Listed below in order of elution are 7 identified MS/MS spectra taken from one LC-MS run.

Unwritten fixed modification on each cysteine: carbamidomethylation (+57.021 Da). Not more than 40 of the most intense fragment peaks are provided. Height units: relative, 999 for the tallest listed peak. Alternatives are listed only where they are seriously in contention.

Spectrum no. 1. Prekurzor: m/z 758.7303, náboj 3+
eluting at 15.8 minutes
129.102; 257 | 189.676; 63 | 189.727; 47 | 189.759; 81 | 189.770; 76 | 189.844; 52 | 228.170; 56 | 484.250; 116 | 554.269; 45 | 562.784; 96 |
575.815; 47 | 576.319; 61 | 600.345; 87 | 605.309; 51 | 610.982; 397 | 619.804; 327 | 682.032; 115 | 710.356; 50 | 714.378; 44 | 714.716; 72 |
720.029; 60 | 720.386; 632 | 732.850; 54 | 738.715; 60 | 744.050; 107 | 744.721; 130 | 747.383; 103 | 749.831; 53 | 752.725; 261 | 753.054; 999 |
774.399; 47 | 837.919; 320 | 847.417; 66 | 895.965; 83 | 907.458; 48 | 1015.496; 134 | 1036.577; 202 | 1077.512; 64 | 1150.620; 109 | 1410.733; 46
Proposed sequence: VKTDRPLPENPYHSRPRPD [probable, 90%]
Annotated peaks: 753.054 -> prec-17^3+ | 619.804 -> y10^2+ | 837.919 -> y14^2+ | 752.725 -> prec-18^3+ | 1036.577 -> b9 | 1015.496 -> y17-17^2+ | 484.250 -> y4 | 1150.620 -> b10 | 562.784 -> y9^2+ | 600.345 -> b5 | 895.965 -> b15^2+ | 847.417 -> y7-17 | 576.319 -> b10^2+ iso1 | 228.170 -> b2 | 732.850 -> y12^2+ | 710.356 -> y6-17 | 907.458 -> y15-17^2+ | 575.815 -> b10^2+ | 774.399 -> b13^2+ | 1410.733 -> b12 | 554.269 -> y9-17^2+

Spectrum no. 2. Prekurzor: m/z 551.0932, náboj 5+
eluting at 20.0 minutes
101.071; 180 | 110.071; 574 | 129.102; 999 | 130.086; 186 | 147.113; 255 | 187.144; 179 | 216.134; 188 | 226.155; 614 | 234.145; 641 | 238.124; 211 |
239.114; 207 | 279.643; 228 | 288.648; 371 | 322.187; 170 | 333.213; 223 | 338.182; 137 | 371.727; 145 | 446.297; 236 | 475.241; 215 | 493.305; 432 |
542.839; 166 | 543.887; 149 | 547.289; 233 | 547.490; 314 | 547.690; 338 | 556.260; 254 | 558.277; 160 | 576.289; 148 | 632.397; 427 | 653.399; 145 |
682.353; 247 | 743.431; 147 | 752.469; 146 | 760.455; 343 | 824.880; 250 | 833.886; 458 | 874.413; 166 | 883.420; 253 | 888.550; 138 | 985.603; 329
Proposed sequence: HTVHTIQTSKDDTSDVPKQSVLVSK picked at isotope +1 [confident, 99%]
Annotated peaks: 129.102 -> y1-18 | 234.145 -> y2 | 226.155 -> internal PK | 110.071 -> imm H | 833.886 -> b15^2+ | 493.305 -> y9^2+ | 632.397 -> y6 | 288.648 -> b5^2+ | 760.455 -> y7 | 547.690 -> prec-17^5+ iso1 | 985.603 -> y9 | 547.490 -> prec-17^5+ | 147.113 -> y1 | 556.260 -> b15^3+ | 883.420 -> b16^2+ | 824.880 -> b15-18^2+ | 446.297 -> y4 | 547.289 -> prec-18^5+ | 279.643 -> b5-18^2+ | 333.213 -> y3 | 475.241 -> b4 | 238.124 -> b4^2+ | 239.114 -> b2 | 216.134 -> y2-18 | 130.086 -> y1-17 | 101.071 -> imm Q | 874.413 -> b16-18^2+ | 542.839 -> y10^2+ | 558.277 -> b5-18 | 576.289 -> b5 | 743.431 -> y7-17 | 371.727 -> y7-18^2+ | 653.399 -> internal PKQSVL | 888.550 -> y8 | 338.182 -> b3

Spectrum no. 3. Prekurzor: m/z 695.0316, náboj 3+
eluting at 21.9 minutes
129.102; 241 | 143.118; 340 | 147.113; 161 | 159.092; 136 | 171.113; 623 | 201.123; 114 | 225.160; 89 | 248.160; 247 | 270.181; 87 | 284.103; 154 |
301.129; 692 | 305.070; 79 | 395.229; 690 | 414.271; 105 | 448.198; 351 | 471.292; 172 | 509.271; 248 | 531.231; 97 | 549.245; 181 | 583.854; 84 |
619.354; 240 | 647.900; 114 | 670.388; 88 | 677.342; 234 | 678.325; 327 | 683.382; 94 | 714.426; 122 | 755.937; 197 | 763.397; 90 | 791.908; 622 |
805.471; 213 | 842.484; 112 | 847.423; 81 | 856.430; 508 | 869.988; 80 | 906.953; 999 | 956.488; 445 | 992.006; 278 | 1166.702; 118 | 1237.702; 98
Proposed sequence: DGN[Deamidated]GEVTDKPVKQAQVQIR [probable, 85%]
Annotated peaks: 805.471 -> y14^2+ | 755.937 -> y13^2+ | 714.426 -> y6 | 1166.702 -> y10 | 647.900 -> y11^2+ | 842.484 -> y7 | 583.854 -> y10^2+ | 869.988 -> y15^2+
Another precursor seems to contribute: VAVTEGCQPSRVQAQGPGLK [z=3] - 147.113 -> y1 | 171.113 -> b2 | 270.181 -> b3 | 414.271 -> y4 | 471.292 -> y5 | 670.388 -> y7 | 1237.702 -> y12

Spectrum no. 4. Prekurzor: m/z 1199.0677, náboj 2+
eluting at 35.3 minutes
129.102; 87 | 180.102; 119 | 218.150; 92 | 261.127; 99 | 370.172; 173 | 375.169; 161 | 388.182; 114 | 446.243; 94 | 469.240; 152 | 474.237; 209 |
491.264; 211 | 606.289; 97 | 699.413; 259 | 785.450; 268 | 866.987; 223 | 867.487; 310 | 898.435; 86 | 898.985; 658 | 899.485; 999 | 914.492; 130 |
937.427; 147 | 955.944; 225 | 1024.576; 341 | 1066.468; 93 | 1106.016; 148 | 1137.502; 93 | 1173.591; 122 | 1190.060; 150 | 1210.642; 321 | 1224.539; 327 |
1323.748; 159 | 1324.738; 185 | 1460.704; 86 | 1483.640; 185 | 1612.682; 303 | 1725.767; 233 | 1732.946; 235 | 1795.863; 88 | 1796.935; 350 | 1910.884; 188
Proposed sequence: SVNSVGKIECVSAETTEDCIAK [confident, 99%]
Annotated peaks: 1224.539 -> y11 | 1612.682 -> y14 | 785.450 -> b8 | 1725.767 -> y15 | 955.944 -> y17^2+ | 491.264 -> y4 | 474.237 -> y4-17 | 1910.884 -> y17 | 1483.640 -> y13 | 370.172 -> b4-18 | 469.240 -> b5-18 | 1190.060 -> prec-18^2+ | 1106.016 -> y20^2+ | 937.427 -> y8 | 914.492 -> b9 | 1173.591 -> b11 | 388.182 -> b4 | 606.289 -> y5 | 1066.468 -> y9 | 1137.502 -> y10 | 218.150 -> y2 | 129.102 -> y1-18 | 1460.704 -> b14

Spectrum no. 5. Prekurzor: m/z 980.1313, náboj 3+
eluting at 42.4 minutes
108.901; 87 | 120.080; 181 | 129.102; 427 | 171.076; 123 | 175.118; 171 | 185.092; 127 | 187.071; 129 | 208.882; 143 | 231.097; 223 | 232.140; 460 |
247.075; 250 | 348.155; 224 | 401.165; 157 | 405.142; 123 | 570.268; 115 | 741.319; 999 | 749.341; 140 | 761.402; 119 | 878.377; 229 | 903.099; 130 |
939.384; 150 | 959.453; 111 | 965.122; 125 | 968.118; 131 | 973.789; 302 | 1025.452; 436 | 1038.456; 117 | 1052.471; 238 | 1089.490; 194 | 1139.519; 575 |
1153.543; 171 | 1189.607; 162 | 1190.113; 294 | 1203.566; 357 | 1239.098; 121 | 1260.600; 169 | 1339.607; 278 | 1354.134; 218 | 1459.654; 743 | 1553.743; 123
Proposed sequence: TESTLKTTQFSCTLGEKFEETTADGR picked at isotope +1 [confident, 99%]
Annotated peaks: 1139.519 -> y20^2+ | 232.140 -> y2 | 1025.452 -> y9 | 1203.566 -> y21^2+ | 973.789 -> prec-18^3+ | 1339.607 -> y12 | 878.377 -> y8 | 231.097 -> b2 | 1354.134 -> y24^2+ | 120.080 -> imm F | 1153.543 -> y10 | 175.118 -> y1 | 1260.600 -> b22^2+ | 401.165 -> b4-18 | 749.341 -> y7 | 903.099 -> y24^3+ | 187.071 -> internal GE | 1553.743 -> y14 | 761.402 -> b7

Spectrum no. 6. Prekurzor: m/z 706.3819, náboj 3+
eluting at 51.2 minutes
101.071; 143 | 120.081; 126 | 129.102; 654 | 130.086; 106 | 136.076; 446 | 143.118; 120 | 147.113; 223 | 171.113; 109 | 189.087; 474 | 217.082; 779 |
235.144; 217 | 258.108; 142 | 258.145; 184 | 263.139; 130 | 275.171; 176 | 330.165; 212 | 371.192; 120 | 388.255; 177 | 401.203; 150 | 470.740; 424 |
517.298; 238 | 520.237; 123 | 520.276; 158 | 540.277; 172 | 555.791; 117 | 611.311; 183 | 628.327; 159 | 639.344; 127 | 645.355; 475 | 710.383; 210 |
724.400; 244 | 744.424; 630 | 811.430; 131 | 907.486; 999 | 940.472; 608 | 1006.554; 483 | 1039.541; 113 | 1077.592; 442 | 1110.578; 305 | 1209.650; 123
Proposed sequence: SELAKGPQEVAVYVQELQK picked at isotope +1 [confident, 99%]
Annotated peaks: 907.486 -> y7 | 217.082 -> b2 | 129.102 -> y1-18 | 744.424 -> y6 | 940.472 -> b9 | 1006.554 -> y8 | 645.355 -> y5 | 189.087 -> a2 | 136.076 -> imm Y | 1077.592 -> y9 | 470.740 -> b9^2+ | 1110.578 -> b11 | 517.298 -> y4 | 147.113 -> y1 | 235.144 -> internal VY-28 | 330.165 -> b3 | 258.145 -> y2-17 | 388.255 -> y3 | 275.171 -> y2 | 628.327 -> y5-17 | 520.276 -> b10^2+ | 401.203 -> b4 | 101.071 -> imm Q | 258.108 -> internal QE | 811.430 -> b8 | 263.139 -> internal VY | 1209.650 -> b12 | 520.237 -> internal YVQE | 143.118 -> internal VA-28 | 371.192 -> internal QEL | 555.791 -> b11^2+ | 1039.541 -> b10 | 171.113 -> internal VA | 130.086 -> y1-17

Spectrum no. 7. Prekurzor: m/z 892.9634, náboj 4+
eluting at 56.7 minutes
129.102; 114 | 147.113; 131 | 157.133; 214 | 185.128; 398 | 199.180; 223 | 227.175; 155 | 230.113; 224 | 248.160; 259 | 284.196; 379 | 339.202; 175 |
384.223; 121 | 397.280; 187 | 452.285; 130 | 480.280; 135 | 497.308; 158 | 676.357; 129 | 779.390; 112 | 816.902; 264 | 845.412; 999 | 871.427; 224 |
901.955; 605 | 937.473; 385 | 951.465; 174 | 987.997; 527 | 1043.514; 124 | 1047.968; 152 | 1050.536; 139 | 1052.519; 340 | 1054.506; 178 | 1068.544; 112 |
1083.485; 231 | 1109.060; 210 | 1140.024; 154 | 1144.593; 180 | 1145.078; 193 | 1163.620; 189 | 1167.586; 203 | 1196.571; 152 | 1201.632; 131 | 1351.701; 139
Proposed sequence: EDTPIQLQELLALETALGGQCVDRQEVAEITK picked at isotope +1 [probable, 90%]
Annotated peaks: 845.412 -> y15^2+ | 901.955 -> y16^2+ | 987.997 -> y18^2+ | 185.128 -> internal LA | 937.473 -> y17^2+ | 1052.519 -> y19^2+ | 816.902 -> y14^2+ | 248.160 -> y2 | 199.180 -> internal LL-28 | 157.133 -> internal LA-28 | 1109.060 -> y20^2+ | 1167.586 -> b10 | 1054.506 -> b9 | 339.202 -> internal PIQ | 227.175 -> internal LL | 1351.701 -> b12 | 147.113 -> y1 | 452.285 -> internal PIQL | 1043.514 -> y19-18^2+ | 129.102 -> y1-18 | 779.390 -> b7-18

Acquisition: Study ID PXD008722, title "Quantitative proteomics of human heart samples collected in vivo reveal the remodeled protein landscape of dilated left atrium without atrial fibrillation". Sample source (organism): Homo sapiens. Conditions of this sample: material: right atrium biopsy; clinical group: mitral valve regurgitation; fraction: 8. Digestion: trypsin. Instrument and fragmentation method: Q Exactive, HCD.